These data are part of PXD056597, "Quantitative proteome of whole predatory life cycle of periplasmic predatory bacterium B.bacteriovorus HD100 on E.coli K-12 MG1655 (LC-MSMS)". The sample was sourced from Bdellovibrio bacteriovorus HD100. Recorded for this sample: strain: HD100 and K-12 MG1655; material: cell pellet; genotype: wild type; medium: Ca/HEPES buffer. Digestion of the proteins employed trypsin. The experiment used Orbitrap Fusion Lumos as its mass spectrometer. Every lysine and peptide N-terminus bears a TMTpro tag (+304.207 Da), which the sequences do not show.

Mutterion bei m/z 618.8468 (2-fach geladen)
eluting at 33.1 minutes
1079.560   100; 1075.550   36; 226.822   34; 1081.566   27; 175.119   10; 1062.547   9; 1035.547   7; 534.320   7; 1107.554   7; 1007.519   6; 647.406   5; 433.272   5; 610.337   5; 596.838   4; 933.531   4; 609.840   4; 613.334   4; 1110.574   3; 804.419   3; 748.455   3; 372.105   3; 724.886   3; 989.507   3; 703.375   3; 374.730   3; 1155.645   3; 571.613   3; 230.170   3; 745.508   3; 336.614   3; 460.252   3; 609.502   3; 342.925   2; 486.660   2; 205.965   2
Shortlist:
* QTLTNAER	0.99
Precursor error: -0.3 ppm
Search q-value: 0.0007
From protein: DNA mismatch repair protein MutS (mutS, Q6MLQ3)
Taxon: Bdellovibrio bacteriovorus
Neutral mass: 1235.679 Da
Marked peaks:
y1 175.12
y6 703.38
y7 804.42
b1 433.27
b2 534.32
b3 647.41
b4 748.46
b6 933.53
precursor-H2O^2 609.84
precursor-NH3^2 610.34